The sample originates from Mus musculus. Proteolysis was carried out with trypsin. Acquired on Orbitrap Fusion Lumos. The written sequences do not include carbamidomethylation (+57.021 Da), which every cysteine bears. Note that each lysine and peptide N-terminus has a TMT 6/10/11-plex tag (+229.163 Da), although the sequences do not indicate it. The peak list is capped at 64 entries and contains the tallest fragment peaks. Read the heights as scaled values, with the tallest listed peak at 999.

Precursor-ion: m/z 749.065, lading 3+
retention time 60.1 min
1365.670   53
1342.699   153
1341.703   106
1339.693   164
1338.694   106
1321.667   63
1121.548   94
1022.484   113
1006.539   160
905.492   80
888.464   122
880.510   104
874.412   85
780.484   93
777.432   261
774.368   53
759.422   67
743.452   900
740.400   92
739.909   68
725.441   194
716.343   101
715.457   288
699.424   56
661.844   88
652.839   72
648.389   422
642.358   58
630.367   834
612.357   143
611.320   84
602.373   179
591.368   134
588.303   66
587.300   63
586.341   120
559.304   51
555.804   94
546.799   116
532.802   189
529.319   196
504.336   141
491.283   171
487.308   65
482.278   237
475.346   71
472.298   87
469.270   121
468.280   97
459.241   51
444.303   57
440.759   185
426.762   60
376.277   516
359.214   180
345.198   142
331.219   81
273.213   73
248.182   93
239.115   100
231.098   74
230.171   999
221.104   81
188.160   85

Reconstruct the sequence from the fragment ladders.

For the precursor at m/z 749.065 in charge state 3+, the neutral mass is 2244.173 Da.

y ladder from the C-terminus, baseline water + proton = 19.018:
y1 376.277: +357.259 = K(+229.16)
y2 504.336: +128.059 = Q
y3 591.368: +87.032 = S
y4 648.389: +57.021 = G
y5 777.432: +129.043 = E
y6 905.492: +128.060 = Q
y7 1006.539: +101.047 = T
y? 1365.670: +359.131 = a stretch that the mass alone does not identify
From the end of the y ladder to the whole peptide (MH+): 879.51 = a stretch that the mass alone does not identify

b ions: N-terminus first, starting mass one proton (1.007):
b1 359.214: +358.207 = E with the terminal +229.16
b2 472.298: +113.084 = L/I
b3 529.319: +57.021 = G
b4 630.367: +101.048 = T
b5 743.452: +113.085 = L/I
b6 880.510: +137.058 = H

Reading, N- to C-terminus: ELGTLH<gap 359.131>TQEGSQK (unresolved stretches are given as masses). I and L are not distinguished.

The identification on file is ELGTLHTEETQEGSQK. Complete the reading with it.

359.131 Da is TEE, whose residues add up to 359.133.
Calculated mass 2244.164 Da; observed 2244.173 Da.

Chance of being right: 99%
Identified fragments:
internal-HT-H2O: 221.104
whole tag: 230.171
internal-TE: 231.098
internal-HT: 239.115
a1: 331.219
b1: 359.214
y1: 376.277
b6²⁺: 440.759
a2: 444.303
b2: 472.298
b7-H2O²⁺: 482.278
y2-NH3: 487.308
b7²⁺: 491.283
y2: 504.336
b3: 529.319
b8-H2O²⁺: 546.799
b8²⁺: 555.804
y3: 591.368
a4: 602.373
b9-H2O²⁺: 611.320
b4-H2O: 612.357
b4: 630.367
y4: 648.389
b10-H2O²⁺: 661.844
a5: 715.457
b5-H2O: 725.441
b5: 743.452
y5-H2O: 759.422
y5: 777.432
b6: 880.510
y6-NH3: 888.464
y6: 905.492
y7: 1006.539
y10: 1365.670
Probable co-eluting peptide: DNQEGTFVK/2 at m/z 748.41, with b2 459.241, y2 475.346, b3 587.300, b4 716.343, y5 780.484, b6 874.412